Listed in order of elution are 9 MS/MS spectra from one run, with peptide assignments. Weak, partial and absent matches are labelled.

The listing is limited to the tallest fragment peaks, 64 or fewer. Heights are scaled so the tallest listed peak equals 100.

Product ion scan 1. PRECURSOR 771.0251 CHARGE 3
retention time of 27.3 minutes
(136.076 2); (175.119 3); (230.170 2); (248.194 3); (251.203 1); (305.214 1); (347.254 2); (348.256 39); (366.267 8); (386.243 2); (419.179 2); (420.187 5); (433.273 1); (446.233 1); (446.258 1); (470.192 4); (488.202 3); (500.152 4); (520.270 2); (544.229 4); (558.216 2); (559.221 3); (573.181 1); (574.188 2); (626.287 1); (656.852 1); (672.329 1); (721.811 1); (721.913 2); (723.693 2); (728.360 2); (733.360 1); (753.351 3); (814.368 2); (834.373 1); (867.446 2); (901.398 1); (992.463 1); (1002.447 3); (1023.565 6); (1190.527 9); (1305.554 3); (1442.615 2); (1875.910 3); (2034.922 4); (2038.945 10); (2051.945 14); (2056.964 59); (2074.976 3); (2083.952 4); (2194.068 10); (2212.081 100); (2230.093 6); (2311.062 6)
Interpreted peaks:
175.119  y1
626.287  y6
814.368  y8
901.398  y9
1002.447  y10
1190.527  y12
1305.554  y13
1442.615  y14
721.811  y14^2
433.273  b1
386.243  b4-H3PO4^2
1023.565  b6-H3PO4
656.852  b9-H3PO4^2
1875.910  b16-H3PO4
2311.062  p
136.076  Y immonium
305.214  cleaved tag
Matches: {"[+304.2071]-QIS[+79.9663]RHN[+0.9840]STTSSTSSGGYR": "strong, 90%"}
Monoisotopic mass: 2310.0562 Da | Share of listed intensity explained: 13% | Precursor neutral mass: 2310.053 Da | Stretches of unproven order: I2-R4, S7-T8, S11-T12, S13-Y17

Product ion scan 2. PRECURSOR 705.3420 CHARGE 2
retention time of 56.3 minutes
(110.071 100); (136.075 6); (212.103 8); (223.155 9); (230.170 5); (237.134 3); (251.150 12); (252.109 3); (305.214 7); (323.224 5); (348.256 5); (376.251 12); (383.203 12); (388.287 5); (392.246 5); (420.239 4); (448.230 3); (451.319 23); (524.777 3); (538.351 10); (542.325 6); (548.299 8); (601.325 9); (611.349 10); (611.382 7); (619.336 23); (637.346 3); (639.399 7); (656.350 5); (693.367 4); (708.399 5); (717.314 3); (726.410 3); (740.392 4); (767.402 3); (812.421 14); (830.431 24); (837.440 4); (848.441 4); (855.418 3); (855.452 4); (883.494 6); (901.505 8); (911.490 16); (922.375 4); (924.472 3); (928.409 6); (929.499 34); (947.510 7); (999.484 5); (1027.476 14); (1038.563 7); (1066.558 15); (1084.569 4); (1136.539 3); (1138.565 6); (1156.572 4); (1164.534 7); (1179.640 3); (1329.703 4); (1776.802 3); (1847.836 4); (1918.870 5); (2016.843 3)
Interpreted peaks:
383.203  y3
693.367  y6
392.246  b1
717.314  b4
928.409  b6
1027.476  b7
1164.534  b8
548.299  b3-H3PO4
619.336  b4-H3PO4
830.431  b6-H3PO4
929.499  b7-H3PO4
1066.558  b8-H3PO4
1179.640  b9-H3PO4
999.484  a7
1136.539  a8
656.350  p-H3PO4^2
212.103  internal PN
223.155  internal HI-CO
237.134  internal VH
251.150  internal HI
448.230  internal PNVH
110.071  H immonium
305.214  cleaved tag
Matches: {"[+304.2071]-SSS[+79.9663]APNVHIN": "moderate, 65%", "[+304.2071]-SS[+79.9663]SAPNVHIN": "very weak, 35%"}
Precursor neutral mass: 1408.669 Da

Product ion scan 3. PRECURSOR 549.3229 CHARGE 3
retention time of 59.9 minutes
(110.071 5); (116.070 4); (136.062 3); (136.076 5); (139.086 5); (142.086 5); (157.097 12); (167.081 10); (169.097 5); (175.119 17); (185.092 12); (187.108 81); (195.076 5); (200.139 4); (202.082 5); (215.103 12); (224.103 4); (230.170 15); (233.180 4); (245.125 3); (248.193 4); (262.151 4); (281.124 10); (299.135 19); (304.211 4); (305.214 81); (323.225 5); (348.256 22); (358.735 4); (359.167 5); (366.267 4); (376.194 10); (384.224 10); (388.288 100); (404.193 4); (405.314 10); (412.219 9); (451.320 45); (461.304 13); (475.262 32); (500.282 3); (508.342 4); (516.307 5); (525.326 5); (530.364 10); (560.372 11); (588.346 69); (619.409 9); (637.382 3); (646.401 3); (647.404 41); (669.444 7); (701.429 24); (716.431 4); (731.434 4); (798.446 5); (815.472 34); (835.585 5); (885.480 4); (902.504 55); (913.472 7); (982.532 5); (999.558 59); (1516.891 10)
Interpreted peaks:
175.119  y1
262.151  y2
376.194  y3
475.262  y4
588.346  y5
701.429  y6
815.472  y7
902.504  y8
999.558  y9
500.282  y9^2
716.431  y10^2
215.103  b2
647.404  b3
245.125  y2-NH3
359.167  y3-NH3
798.446  y7-NH3
885.480  y8-NH3
982.532  y9-NH3
187.108  a2
619.409  a3
157.097  internal PS-CO
167.081  internal PS-H2O
185.092  internal PS
202.082  internal SN
281.124  internal PSN-H2O
299.135  internal PSN
412.219  internal PSNI
530.364  internal K[+304.2071]P
731.434  internal K[+304.2071]PSN
305.214  cleaved tag
Matches: {"DVK[+304.2071]PSNILVNSR": "very strong, 99%"}
Monoisotopic mass: 1644.9484 Da | Share of listed intensity explained: 65% | Precursor neutral mass: 1644.947 Da | Stretches of unproven order: D1-V2

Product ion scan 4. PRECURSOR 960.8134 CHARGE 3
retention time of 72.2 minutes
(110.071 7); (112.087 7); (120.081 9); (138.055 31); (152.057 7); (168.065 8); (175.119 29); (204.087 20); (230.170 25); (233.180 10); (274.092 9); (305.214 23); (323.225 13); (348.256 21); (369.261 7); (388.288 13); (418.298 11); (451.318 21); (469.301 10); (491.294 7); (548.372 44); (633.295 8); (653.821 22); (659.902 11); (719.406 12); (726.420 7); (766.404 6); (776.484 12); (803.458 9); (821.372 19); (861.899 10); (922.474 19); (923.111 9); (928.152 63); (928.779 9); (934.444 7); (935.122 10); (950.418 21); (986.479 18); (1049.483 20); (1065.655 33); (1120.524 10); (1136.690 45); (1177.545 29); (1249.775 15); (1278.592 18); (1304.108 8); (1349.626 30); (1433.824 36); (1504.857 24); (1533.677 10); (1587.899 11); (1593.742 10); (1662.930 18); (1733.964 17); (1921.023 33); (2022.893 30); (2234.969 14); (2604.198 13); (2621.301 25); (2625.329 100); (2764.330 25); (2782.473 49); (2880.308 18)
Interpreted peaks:
175.119  y1
633.295  y6
821.372  y8
950.418  y9
1049.483  y10
1120.524  y11
1177.545  y12
1278.592  y13
1349.626  y14
369.261  b1^2
469.301  b3^2
1065.655  b5
1136.690  b6
1249.775  b7
766.404  b9^2
1533.677  y16-H3PO4
659.902  b8-H3PO4^2
1433.824  b9-H3PO4
1504.857  b10-H3PO4
803.458  b11-H3PO4^2
1662.930  b12-H3PO4
1733.964  b13-H3PO4
928.152  p-H3PO4^3
112.087  R-NH3 immonium
305.214  cleaved tag
Matches: {"[+304.2071]-K[+304.2071]AEGAALS[+79.9663]N[+0.9840]ATGAVESTSQAGDR": "strong, 90%"}
Monoisotopic mass: 2879.4159 Da | Share of listed intensity explained: 42% | Precursor neutral mass: 2879.418 Da | Stretches of unproven order: A2-E3, G4-A5, S8-N9, S16-T17, S18-D22

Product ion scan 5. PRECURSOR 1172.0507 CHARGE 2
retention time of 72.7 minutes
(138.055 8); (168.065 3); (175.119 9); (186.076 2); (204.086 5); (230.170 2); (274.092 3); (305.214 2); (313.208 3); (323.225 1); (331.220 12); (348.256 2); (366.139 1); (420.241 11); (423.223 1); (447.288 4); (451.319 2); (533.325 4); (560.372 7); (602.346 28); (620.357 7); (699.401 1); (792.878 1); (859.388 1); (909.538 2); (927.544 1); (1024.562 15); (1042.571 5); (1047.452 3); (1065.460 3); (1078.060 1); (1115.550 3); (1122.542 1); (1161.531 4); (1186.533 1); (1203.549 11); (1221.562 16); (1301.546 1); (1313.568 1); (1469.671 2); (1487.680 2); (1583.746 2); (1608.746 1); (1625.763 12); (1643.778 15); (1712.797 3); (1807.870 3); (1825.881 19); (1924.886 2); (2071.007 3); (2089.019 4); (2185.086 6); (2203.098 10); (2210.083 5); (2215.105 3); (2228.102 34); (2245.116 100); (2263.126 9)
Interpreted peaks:
175.119  y1
331.220  y2
420.241  b1
533.325  b2
620.357  b3
927.544  b6
1042.571  b7
313.208  y2-H2O
859.388  y7-H2O
1203.549  y11-H3PO4
1625.763  y15-H3PO4
1712.797  y16-H3PO4
1825.881  y17-H3PO4
602.346  b3-H2O
699.401  b4-H2O
909.538  b6-H2O
1024.562  b7-H2O
2071.007  b17-H3PO4
423.223  internal PPLN[+0.9840]
305.214  cleaved tag
Matches: {"[+304.2071]-DLSPPLN[+0.9840]GS[+79.9663]TVSC[+57.0215]SPDRR": "strong, 85%"}
Monoisotopic mass: 2342.0898 Da | Share of listed intensity explained: 35% | Precursor neutral mass: 2342.087 Da | Stretches of unproven order: P4-L6, G8-D16

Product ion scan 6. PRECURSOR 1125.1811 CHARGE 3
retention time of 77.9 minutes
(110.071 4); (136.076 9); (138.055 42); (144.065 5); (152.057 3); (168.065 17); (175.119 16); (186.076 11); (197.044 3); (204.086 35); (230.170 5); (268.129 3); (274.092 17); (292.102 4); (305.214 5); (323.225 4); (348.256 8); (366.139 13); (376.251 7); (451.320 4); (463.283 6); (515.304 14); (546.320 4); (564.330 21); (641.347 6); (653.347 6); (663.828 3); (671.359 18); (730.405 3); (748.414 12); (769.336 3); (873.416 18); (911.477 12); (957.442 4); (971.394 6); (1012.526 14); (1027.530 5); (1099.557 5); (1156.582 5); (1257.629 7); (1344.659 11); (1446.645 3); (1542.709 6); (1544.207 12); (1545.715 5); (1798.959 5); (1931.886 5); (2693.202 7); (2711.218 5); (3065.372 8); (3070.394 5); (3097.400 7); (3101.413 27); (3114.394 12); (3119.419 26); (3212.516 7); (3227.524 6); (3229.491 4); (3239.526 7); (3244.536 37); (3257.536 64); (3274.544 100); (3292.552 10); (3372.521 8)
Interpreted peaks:
175.119  y1
515.304  y4
769.336  y6
971.394  y8
376.251  b1
463.283  b2
564.330  b3
748.414  b5
911.477  b6
1012.526  b7
1099.557  b8
1156.582  b9
1257.629  b10
1344.659  b11
671.359  y6-H3PO4
873.416  y8-H3PO4
1446.645  y13-H3PO4
1931.886  y18-H3PO4
546.320  b3-H2O
730.405  b5-H2O
3101.413  b28-H3PO4
348.256  a1
136.076  Y immonium
305.214  cleaved tag
Matches: {"[+304.2071]-ASTPSYTSGTSPTSLSSLEEDSDSS[+79.9663]PSRR": "moderate, 80%", "[+304.2071]-ASTPSYTSGTSPTSLSSLEEDSDS[+79.9663]SPSRR": "very weak, 20%"}
Precursor neutral mass: 3372.521 Da

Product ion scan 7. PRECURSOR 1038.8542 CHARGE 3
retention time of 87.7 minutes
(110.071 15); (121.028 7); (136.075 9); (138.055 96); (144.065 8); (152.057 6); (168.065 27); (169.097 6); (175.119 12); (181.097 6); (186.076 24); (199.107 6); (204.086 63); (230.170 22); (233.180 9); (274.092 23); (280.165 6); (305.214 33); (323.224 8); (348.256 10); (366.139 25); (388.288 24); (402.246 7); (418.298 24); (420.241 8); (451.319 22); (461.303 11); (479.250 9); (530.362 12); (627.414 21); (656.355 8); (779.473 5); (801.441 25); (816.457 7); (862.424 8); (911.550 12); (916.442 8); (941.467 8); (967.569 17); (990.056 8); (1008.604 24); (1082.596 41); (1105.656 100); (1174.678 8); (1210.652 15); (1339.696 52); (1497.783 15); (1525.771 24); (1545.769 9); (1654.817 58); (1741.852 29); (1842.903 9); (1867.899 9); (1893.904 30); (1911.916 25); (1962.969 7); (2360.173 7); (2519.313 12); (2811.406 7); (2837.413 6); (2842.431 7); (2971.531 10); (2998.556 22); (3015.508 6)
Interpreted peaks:
479.250  y4
911.550  y5
1008.604  y6
1105.656  y7
420.241  b1
967.569  b3
1082.596  b4
1210.652  b5
1339.696  b6
1525.771  b7
1654.817  b8
1741.852  b9
1842.903  b10
1174.678  y8-H3PO4
862.424  b9-H2O^2
1911.916  b11-H3PO4
1497.783  a7
627.414  internal PPK[+304.2071]
136.075  Y immonium
305.214  cleaved tag
Matches: {"[+304.2071]-DK[+304.2071]DDQEWESTS[+79.9663]PPK[+304.2071]PTVY": "very strong, 98%"}
Monoisotopic mass: 3113.5416 Da | Share of listed intensity explained: 43% | Precursor neutral mass: 3113.541 Da | Peptide ends: one end was not made by the enzyme | Stretches of unproven order: K2-D3, P15-Y18

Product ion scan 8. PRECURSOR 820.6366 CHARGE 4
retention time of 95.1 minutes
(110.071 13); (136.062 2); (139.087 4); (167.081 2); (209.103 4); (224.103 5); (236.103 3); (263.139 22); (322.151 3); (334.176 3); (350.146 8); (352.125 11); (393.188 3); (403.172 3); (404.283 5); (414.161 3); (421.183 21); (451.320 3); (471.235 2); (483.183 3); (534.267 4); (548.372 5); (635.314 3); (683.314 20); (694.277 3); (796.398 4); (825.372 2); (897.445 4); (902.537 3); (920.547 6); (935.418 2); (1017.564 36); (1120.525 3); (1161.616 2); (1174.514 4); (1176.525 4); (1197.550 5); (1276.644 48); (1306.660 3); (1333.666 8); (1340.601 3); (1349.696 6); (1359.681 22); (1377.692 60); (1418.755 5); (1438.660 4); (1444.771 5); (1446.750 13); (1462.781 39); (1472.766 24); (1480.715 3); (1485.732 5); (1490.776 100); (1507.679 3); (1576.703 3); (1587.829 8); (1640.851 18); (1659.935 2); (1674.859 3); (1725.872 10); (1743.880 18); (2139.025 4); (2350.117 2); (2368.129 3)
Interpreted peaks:
263.139  y2
334.176  y3
471.235  y4
683.314  y6
796.398  y7
897.445  y8
1197.550  y11
1438.660  y14
404.283  b1
902.537  b6
1017.564  b7
1507.679  y15-H2O
1359.681  b11-H3PO4
1472.766  b12-H3PO4
1743.880  b15-H3PO4
350.146  internal PDH
414.161  internal PGSGD
421.183  internal PDHA
110.071  H immonium
Matches: {"[+304.2071]-VVGGREN[+0.9840]GS[+79.9663]DTLPSSPGSGDQTLPDHAPF": "strong, 90%"}
Monoisotopic mass: 3278.5053 Da | Share of listed intensity explained: 34% | Precursor neutral mass: 3278.517 Da | Stretches of unproven order: V2-E6, G8-S15, P16-S18, G19-Q21, P24-D25, P28-F29

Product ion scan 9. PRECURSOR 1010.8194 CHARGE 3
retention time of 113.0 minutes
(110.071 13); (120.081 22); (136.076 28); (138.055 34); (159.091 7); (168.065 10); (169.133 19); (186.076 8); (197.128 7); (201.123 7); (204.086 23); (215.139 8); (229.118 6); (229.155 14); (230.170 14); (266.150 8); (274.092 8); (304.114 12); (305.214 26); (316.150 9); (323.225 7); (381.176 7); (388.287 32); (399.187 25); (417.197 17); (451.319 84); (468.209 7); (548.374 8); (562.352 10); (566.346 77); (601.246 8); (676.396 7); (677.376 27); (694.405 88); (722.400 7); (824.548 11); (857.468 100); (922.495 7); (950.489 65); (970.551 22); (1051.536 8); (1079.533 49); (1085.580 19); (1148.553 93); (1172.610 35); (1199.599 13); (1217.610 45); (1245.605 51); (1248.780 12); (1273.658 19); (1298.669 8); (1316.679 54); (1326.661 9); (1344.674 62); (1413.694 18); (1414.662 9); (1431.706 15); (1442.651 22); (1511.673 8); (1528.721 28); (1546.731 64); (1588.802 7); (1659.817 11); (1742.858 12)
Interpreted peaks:
451.319  y1
1172.610  b9
1273.658  b10
1742.858  b15
562.352  y3-NH3
1414.662  y12-H2O
305.214  cleaved tag
Matches: {"[+304.2071]-SGVS[+79.9663]TATAITDIPSGN[+0.9840]LAGS[+79.9663]GEAGK[+304.2071]": "very weak, 10%", "[+304.2071]-SGVS[+79.9663]TATAITDIPSGNLAGS[+79.9663]GEAGK[+304.2071] at M+1": "very weak, 10%", "[+304.2071]-SGVSTAT[+79.9663]AITDIPSGNLAGS[+79.9663]GEAGK[+304.2071] at M+1": "very weak, 10%", "[+304.2071]-SGVST[+79.9663]ATAITDIPSGNLAGS[+79.9663]GEAGK[+304.2071] at M+1": "very weak, 10%"}
Precursor neutral mass: 3029.436 Da

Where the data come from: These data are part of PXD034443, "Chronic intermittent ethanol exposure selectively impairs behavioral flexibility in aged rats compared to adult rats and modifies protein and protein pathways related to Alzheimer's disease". Organism of origin: Rattus norvegicus. The sample: material: hippocampus; time: aged (70 weeks old at start); extract: phosphopeptide enrichment; tmt mix: ethanol gavage and water gavage rats; fraction: 5. Digestion: trypsin. Tandem mass spectra were obtained on Q Exactive HF.